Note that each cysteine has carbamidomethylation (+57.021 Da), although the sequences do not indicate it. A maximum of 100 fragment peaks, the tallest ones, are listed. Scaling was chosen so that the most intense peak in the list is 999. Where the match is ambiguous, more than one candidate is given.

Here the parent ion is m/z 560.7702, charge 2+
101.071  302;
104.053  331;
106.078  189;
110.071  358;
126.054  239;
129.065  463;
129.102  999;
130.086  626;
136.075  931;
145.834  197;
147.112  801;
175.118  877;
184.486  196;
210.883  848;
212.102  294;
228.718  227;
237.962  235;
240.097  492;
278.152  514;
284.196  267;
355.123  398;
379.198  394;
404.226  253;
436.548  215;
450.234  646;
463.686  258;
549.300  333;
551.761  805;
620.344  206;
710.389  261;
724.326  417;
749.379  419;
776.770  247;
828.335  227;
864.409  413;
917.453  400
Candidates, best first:
  QQDEAVATMK: 0.99
Elemental formula: C45H77N13O18S | Precursor mass error: +2.5 ppm | Bonds covered: 8 of 9 | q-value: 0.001 | Precursor neutral mass: 1119.526 Da | Order not fixed by the main ion series: none
Peak assignments: y1 +K 147.112; y2 +M 278.152; y3 +T 379.198; y4 +A 450.234; y5 +V 549.300; y6 +A 620.344; y7 +E 749.379; y8 +D 864.409; y1-H2O 129.102; y1-NH3 130.086; b2-NH3 240.097; b3-NH3 355.123; b7-H2O 724.326; a1 101.071; p-H2O^2 551.761; imm(M) 104.053

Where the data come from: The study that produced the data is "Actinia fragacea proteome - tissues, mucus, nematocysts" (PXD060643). Source species: Actinia fragacea. Digestion of the proteins employed trypsin. The data come from Q Exactive HF.